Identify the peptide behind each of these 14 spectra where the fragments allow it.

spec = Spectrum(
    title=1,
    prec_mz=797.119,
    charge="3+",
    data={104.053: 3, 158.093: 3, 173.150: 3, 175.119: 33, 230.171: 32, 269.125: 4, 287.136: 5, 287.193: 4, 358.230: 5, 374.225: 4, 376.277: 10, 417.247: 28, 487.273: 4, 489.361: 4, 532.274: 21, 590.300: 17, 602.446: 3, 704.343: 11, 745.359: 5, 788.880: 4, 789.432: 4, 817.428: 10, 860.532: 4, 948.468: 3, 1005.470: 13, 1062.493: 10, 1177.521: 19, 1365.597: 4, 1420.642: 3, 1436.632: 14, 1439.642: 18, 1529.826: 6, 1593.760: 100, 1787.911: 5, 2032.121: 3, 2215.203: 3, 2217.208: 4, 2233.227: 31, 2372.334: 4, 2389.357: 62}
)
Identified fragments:
230.171: whole tag
358.230: b1
376.277: y1
487.273: b2
489.361: y2
602.446: y3
745.359: b4
860.532: y5
1529.826: b9
1787.911: b11
2032.121: y13
2389.357: p
Best candidate: (tmt)-QEEELQAK(tmt)DEELLK(tmt)
Reliability: very likely, 90%
Modified residues: a TMT 6/10/11-plex tag on the N-terminus, a TMT 6/10/11-plex tag on K8 and a TMT 6/10/11-plex tag on K14

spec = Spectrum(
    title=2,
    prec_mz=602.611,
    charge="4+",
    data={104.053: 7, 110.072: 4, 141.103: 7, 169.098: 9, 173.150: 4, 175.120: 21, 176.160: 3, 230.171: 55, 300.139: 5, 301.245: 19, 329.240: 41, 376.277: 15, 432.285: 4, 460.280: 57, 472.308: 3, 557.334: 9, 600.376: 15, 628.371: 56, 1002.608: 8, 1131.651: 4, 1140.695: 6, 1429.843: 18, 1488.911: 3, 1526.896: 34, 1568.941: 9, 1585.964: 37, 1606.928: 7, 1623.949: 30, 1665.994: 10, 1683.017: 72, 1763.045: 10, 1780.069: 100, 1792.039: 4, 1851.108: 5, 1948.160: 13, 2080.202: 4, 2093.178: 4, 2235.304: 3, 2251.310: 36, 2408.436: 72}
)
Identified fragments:
104.053: imm(M)
141.103: internal PA-CO
169.098: internal PA
175.120: y1
230.171: whole tag
300.139: internal MPA
301.245: a1
329.240: b1
432.285: a2
460.280: b2
557.334: b3
600.376: a4
628.371: b4
1002.608: y6
1131.651: y7
1488.911: y8
1568.941: y9-NH3
1585.964: y9
1665.994: y10-NH3
1683.017: y10
1763.045: y11-NH3
1780.069: y11
1851.108: y12
1948.160: y13
Best candidate: (tmt)-VMPAPPPK(tmt)ENAWVK(tmt)R
Reliability: near certain, 99%
Modified residues: a TMT 6/10/11-plex tag on the N-terminus, a TMT 6/10/11-plex tag on K8 and a TMT 6/10/11-plex tag on K14

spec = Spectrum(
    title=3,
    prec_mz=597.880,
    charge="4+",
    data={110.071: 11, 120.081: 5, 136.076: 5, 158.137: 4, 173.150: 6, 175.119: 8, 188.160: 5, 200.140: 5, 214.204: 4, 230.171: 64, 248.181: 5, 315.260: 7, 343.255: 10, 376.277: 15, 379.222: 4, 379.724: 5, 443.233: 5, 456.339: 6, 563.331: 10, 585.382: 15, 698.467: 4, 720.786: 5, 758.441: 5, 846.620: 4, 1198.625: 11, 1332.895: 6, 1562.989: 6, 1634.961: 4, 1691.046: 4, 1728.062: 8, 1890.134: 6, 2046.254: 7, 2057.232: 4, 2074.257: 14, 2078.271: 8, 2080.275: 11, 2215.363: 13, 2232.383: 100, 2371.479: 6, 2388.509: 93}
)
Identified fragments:
230.171: whole tag
315.260: a1
343.255: b1
376.277: y1
456.339: b2
585.382: b3
698.467: b4
1332.895: y5
1562.989: y7
1691.046: y8
2046.254: y11
2388.509: p
Best candidate: (tmt)-LLEIQTEK(tmt)NK(tmt)QK(tmt)
Reliability: near certain, 99%
Modified residues: a TMT 6/10/11-plex tag on the N-terminus, a TMT 6/10/11-plex tag on K8, a TMT 6/10/11-plex tag on K10 and a TMT 6/10/11-plex tag on K12

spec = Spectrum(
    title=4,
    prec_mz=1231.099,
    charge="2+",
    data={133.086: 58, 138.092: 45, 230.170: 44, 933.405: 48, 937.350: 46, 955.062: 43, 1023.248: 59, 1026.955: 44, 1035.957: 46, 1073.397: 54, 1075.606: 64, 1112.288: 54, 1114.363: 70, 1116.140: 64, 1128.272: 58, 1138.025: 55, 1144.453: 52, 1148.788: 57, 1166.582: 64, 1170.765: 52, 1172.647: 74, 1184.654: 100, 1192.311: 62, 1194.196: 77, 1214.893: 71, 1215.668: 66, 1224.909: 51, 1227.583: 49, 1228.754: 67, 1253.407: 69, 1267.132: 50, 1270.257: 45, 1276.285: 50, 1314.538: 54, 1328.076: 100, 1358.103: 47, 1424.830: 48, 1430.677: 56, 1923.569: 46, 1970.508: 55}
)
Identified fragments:
230.170: whole tag
1314.538: b9
Best candidate: (tmt)-EGQTC(cam)TM(ox)TC(cam)QFSVPNVK(tmt)
Reliability: toss-up, 60%

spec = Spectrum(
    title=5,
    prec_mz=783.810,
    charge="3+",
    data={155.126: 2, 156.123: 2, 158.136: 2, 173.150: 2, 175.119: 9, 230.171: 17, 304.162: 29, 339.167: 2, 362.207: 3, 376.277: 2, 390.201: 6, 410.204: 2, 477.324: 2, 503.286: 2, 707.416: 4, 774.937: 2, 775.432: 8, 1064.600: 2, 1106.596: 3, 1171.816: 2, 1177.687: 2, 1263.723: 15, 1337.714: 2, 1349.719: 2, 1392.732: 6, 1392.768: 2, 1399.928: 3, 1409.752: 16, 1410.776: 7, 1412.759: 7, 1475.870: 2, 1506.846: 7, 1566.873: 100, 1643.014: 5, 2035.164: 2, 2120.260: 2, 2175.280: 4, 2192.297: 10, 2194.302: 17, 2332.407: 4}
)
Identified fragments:
230.171: whole tag
376.277: y1
477.324: y2
707.416: y4
1171.816: b4
1399.928: b6
1643.014: b8
Best candidate: (tmt)-NLK(tmt)K(tmt)VEQDTETK(tmt)
Reliability: very likely, 90%
Modified residues: a TMT 6/10/11-plex tag on the N-terminus, a TMT 6/10/11-plex tag on K3, a TMT 6/10/11-plex tag on K4 and a TMT 6/10/11-plex tag on K12

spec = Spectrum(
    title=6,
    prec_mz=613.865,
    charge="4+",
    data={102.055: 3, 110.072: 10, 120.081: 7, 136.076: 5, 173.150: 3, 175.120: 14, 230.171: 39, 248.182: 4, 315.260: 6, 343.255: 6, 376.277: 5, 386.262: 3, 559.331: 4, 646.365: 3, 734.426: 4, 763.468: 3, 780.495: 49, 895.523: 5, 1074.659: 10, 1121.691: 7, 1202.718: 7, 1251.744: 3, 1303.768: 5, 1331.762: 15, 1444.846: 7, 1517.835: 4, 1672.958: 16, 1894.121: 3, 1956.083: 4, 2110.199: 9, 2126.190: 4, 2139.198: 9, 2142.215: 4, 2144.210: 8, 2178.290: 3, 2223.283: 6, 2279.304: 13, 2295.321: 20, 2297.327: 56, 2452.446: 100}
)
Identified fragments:
102.055: imm(E)
120.081: imm(F)
175.120: y1
230.171: whole tag
315.260: a1
343.255: b1
559.331: b3
646.365: b4
763.468: y4-NH3
780.495: y4
895.523: y5
1074.659: b6
1121.691: y7
1202.718: b7
1303.768: a8
1331.762: b8
1444.846: b9
1672.958: b11
1894.121: y12
2110.199: y14
2452.446: p
Best candidate: (tmt)-ISESAK(tmt)QELIDFK(tmt)TR
Reliability: near certain, 99%
Modified residues: a TMT 6/10/11-plex tag on the N-terminus, a TMT 6/10/11-plex tag on K6 and a TMT 6/10/11-plex tag on K13

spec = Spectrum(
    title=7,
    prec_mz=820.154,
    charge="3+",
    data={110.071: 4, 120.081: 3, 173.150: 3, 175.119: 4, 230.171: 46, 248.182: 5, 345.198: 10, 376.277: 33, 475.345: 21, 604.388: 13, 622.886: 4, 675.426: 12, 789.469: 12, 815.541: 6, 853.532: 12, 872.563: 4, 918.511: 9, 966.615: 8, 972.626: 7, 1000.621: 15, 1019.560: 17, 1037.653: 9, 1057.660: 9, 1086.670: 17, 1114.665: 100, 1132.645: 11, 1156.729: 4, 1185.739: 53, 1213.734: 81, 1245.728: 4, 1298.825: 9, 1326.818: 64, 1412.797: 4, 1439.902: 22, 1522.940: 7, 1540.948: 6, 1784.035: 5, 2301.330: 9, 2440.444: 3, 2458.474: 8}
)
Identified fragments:
230.171: whole tag
345.198: b1
376.277: y1
475.345: y2
604.388: y3
675.426: y4
789.469: y5
815.541: b3
872.563: b4
918.511: y6
972.626: a5
1000.621: b5
1019.560: y7
1086.670: a6
1114.665: b6
1132.645: y8
1185.739: a7
1213.734: b7
1245.728: y9
1298.825: a8
1326.818: b8
1439.902: b9
1522.940: b10-H2O
1540.948: b10
1784.035: b12
Best candidate: (tmt)-DIK(tmt)GQNVLLTENAEVK(tmt)
Reliability: near certain, 99%
Modified residues: a TMT 6/10/11-plex tag on the N-terminus, a TMT 6/10/11-plex tag on K3 and a TMT 6/10/11-plex tag on K16

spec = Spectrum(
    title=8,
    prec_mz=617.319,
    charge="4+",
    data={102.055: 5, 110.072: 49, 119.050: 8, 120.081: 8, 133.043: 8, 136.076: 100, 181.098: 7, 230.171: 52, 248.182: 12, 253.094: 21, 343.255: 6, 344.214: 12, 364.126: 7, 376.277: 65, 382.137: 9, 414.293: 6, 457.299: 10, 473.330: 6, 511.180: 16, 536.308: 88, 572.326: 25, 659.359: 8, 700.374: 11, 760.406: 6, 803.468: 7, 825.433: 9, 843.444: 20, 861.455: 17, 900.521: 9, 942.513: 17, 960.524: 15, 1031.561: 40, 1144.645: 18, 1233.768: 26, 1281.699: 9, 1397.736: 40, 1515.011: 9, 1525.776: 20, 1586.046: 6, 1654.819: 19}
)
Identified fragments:
102.055: imm(E)
110.072: imm(H)
133.043: imm(C(cam))
136.076: imm(Y)
230.171: whole tag
253.094: internal HD
344.214: b1
364.126: internal HDE-H2O
376.277: y1
382.137: internal HDE
457.299: b2
511.180: internal HDEE
536.308: y2
572.326: b3
659.359: b4
760.406: b5
843.444: b6-H2O
861.455: b6
942.513: b7-H2O
960.524: b7
1031.561: b8
1144.645: b9
1281.699: b10
1525.776: b12
1654.819: b13
Best candidate: (tmt)-NLDSTTVAIHDEEIYC(cam)K(tmt)
Reliability: near certain, 99%
Modified residues: a TMT 6/10/11-plex tag on the N-terminus, carbamidomethylation on C16 and a TMT 6/10/11-plex tag on K17

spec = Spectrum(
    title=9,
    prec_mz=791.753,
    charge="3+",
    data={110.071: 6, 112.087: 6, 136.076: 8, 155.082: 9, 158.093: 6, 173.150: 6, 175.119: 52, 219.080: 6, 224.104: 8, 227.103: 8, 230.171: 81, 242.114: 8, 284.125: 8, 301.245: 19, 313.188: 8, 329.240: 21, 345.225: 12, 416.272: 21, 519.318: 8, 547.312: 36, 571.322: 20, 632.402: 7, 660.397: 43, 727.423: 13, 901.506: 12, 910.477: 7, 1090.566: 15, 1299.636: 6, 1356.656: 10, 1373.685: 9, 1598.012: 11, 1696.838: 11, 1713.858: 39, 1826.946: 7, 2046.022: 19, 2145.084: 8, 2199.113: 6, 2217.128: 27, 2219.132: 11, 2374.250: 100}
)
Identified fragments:
112.087: imm(R-NH3)
136.076: imm(Y)
155.082: internal GP
158.093: y1-NH3
175.119: y1
219.080: internal SM
224.104: internal PSG-H2O
227.103: internal PE
230.171: whole tag
242.114: internal PSG
284.125: internal GPE
301.245: a1
329.240: b1
345.225: y3
416.272: b2
519.318: a3
547.312: b3
571.322: y5
632.402: a4
660.397: b4
727.423: y6
901.506: b7
910.477: y8-NH3
1090.566: y9
1299.636: y11-NH3
1356.656: y12-NH3
1373.685: y12
1696.838: y16-NH3
1713.858: y16
1826.946: y17
Best candidate: (tmt)-VSMLPSGVGPEYAERPEVAR
Reliability: near certain, 99%
Modified residues: a TMT 6/10/11-plex tag on the N-terminus

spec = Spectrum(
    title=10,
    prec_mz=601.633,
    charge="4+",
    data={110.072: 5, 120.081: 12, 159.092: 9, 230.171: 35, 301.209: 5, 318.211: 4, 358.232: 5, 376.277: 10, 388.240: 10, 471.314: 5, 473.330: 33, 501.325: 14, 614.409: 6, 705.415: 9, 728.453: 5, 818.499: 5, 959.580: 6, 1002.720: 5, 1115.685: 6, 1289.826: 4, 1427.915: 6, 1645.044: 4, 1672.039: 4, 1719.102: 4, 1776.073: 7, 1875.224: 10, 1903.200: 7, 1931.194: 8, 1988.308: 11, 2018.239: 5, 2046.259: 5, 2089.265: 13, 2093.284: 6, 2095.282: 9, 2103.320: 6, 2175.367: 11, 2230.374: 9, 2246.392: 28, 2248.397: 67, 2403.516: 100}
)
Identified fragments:
120.081: imm(F)
230.171: whole tag
301.209: b1
358.232: b2
376.277: y1
471.314: b3
473.330: y2
705.415: b5
818.499: b6
959.580: y6
1115.685: y7
1427.915: b9-NH3
1672.039: b11-NH3
1903.200: a13
1931.194: b13
2103.320: y14
2403.516: p
Best candidate: (tmt)-AGISFIIK(tmt)RPFLEPK(tmt)
Reliability: near certain, 99%
Modified residues: a TMT 6/10/11-plex tag on the N-terminus, a TMT 6/10/11-plex tag on K8 and a TMT 6/10/11-plex tag on K15

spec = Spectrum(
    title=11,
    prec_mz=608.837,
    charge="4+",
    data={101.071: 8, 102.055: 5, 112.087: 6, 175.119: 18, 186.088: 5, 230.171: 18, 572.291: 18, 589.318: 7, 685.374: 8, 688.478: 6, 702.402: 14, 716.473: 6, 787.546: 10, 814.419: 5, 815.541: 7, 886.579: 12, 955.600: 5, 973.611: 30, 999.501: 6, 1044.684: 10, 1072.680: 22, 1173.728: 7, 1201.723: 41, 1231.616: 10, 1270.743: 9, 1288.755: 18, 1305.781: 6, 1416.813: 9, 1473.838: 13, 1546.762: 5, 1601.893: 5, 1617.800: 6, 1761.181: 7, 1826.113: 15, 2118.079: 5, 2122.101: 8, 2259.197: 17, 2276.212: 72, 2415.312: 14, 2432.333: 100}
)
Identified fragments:
101.071: imm(Q)
102.055: imm(E)
112.087: imm(R-NH3)
175.119: y1
186.088: internal QG
230.171: whole tag
572.291: y5-NH3
589.318: y5
685.374: y6-NH3
688.478: a2
702.402: y6
716.473: b2
787.546: a3
814.419: y7-NH3
815.541: b3
886.579: b4
955.600: b5-H2O
973.611: b5
999.501: y9-NH3
1044.684: a6
1072.680: b6
1173.728: a7
1201.723: b7
1231.616: y11
1270.743: b8-H2O
1288.755: b8
1416.813: b9
1473.838: b10
1546.762: y14
1601.893: b11
1617.800: y15
2432.333: p
Best candidate: (tmt)-EK(tmt)VASVESQGQEISGNRR
Reliability: near certain, 99%
Modified residues: a TMT 6/10/11-plex tag on the N-terminus and a TMT 6/10/11-plex tag on K2

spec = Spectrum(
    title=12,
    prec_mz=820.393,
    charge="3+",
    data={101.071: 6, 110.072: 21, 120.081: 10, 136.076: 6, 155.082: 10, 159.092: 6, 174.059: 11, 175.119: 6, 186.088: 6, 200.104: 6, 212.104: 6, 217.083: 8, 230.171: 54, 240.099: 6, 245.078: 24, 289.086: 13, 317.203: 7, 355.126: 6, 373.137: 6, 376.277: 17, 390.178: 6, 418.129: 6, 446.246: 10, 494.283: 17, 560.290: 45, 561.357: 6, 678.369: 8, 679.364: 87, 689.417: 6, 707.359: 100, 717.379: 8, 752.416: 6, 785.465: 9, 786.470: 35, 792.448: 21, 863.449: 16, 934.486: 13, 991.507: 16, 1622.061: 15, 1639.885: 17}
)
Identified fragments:
101.071: imm(Q)
110.072: imm(H)
120.081: imm(F)
174.059: b1
230.171: whole tag
289.086: b2
376.277: y1
418.129: b3
561.357: y4
689.417: y6
786.470: y7
Best candidate: (ac)-MDEQAGPGVFFSNNHPGAGGAK(tmt)
Reliability: very likely, 90%
Modified residues: acetylation on the N-terminus and a TMT 6/10/11-plex tag on K22

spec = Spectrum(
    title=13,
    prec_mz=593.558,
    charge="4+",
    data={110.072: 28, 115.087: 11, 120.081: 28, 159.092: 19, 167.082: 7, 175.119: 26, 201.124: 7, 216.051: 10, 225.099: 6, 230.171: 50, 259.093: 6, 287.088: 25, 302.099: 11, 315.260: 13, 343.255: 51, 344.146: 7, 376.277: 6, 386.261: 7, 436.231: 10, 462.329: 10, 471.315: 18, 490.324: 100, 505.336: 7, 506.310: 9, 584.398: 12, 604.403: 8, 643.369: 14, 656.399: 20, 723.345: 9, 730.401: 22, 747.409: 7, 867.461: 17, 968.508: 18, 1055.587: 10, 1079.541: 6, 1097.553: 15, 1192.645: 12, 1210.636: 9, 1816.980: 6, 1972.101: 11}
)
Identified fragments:
110.072: imm(H)
120.081: imm(F)
175.119: y1
225.099: internal HS
230.171: whole tag
302.099: internal ADD
315.260: a1
343.255: b1
344.146: internal DDL
462.329: a2
490.324: b2
506.310: y4
643.369: y5
730.401: y6
747.409: b4
867.461: y7
968.508: y8
1079.541: y9-H2O
1097.553: y9
1210.636: y10
Best candidate: (tmt)-LFPC(cam)ADDLLETHSHFLAR
Reliability: near certain, 99%
Modified residues: a TMT 6/10/11-plex tag on the N-terminus and carbamidomethylation on C4

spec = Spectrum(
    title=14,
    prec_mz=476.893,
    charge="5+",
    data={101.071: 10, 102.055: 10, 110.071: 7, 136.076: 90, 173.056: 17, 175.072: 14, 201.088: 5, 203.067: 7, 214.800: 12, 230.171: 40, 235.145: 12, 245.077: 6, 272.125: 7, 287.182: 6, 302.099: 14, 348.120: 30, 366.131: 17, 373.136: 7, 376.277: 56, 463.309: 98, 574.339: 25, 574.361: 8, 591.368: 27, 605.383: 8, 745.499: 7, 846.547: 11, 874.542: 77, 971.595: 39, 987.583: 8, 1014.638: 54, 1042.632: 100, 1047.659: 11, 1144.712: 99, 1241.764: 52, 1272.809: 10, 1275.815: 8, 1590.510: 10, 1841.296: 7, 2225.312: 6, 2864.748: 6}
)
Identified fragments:
102.055: imm(E)
230.171: whole tag
376.277: y1
745.499: b3
846.547: a4
874.542: b4
971.595: b5
1014.638: a6
1042.632: b6
1047.659: y6
1144.712: y7
1241.764: y8
Best candidate: (tmt)-TK(tmt)GEPAPPPGK(tmt)AGEK(tmt)
Reliability: near certain, 99%
Modified residues: a TMT 6/10/11-plex tag on the N-terminus, a TMT 6/10/11-plex tag on K2, a TMT 6/10/11-plex tag on K11 and a TMT 6/10/11-plex tag on K15

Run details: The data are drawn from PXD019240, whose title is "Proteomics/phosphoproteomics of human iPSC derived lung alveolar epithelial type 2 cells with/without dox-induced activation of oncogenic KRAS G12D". The sample is from Homo sapiens. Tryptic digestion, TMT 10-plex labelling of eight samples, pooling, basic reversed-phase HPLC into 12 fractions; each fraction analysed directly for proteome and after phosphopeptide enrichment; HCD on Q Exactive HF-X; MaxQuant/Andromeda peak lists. Protease used: trypsin. Tandem mass spectra were obtained on Q Exactive HF-X. Fragments with a clear isotope pattern were recalculated as singly charged ions.